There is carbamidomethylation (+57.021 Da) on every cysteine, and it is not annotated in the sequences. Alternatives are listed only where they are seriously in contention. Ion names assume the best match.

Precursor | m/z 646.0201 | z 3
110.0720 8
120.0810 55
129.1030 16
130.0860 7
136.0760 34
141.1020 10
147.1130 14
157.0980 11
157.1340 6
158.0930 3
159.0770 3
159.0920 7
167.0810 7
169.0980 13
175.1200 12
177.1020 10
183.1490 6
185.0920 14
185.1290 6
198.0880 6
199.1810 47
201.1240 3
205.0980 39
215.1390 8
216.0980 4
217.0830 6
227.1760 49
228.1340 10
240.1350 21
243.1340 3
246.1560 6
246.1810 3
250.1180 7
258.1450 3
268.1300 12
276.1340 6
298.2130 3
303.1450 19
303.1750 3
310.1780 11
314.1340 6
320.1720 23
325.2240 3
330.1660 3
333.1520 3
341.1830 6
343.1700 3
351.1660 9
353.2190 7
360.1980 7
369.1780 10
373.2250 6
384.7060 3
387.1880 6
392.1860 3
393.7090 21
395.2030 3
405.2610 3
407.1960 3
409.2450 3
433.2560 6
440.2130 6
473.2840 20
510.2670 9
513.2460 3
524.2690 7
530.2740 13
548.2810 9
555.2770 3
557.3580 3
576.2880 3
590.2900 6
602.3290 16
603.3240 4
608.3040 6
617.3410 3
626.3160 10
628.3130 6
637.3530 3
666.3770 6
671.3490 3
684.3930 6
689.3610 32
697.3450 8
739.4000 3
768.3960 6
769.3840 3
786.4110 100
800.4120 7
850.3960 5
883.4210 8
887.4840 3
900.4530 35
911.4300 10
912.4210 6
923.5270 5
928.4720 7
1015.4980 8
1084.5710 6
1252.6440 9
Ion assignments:
175.1200	y1
246.1560	y2
360.1980	y3
473.2840	y4
602.3290	y5
689.3610	y6
786.4110	y7
393.7090	y7^2+
900.4530	y8
1084.5710	y10
227.1760	b2
298.2130	b3
684.3930	b7
923.5270	b10
158.0930	y1-17
343.1700	y3-17
671.3490	y6-18
768.3960	y7-18
769.3840	y7-17
384.7060	y7-18^2+
883.4210	y8-17
666.3770	b7-18
199.1810	a2
240.1350	internal-PAA
314.1340	internal-PSE
330.1660	internal-SEL
341.1830	internal-TPAA
353.2190	internal-PAAI
387.1880	internal-PSTT
555.2770	internal-PSTTPA
Rank 1: ILAPSTTPAAINPSELNAR
Reliability: near certain, 99%
Lower-ranked matches: n/a
Mods: none
Chemical formula: C84H142N24O28
Precursor error: -2.1 ppm
Explained intensity: 43%
Bond coverage: 13 of 18
Measured neutral mass: 1935.038 Da

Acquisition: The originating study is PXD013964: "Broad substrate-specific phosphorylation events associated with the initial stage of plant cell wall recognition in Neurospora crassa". The sample is from Neurospora crassa. Sample conditions: strain: FGSC 2489; genotype: wild type; medium: Vogel's salts, pre-grown on 2% sucrose; treatment: D-xylose; dose: 2 mM; time: 2 minute. Enzyme used for proteolysis: trypsin. The experiment used Q Exactive as its mass spectrometer.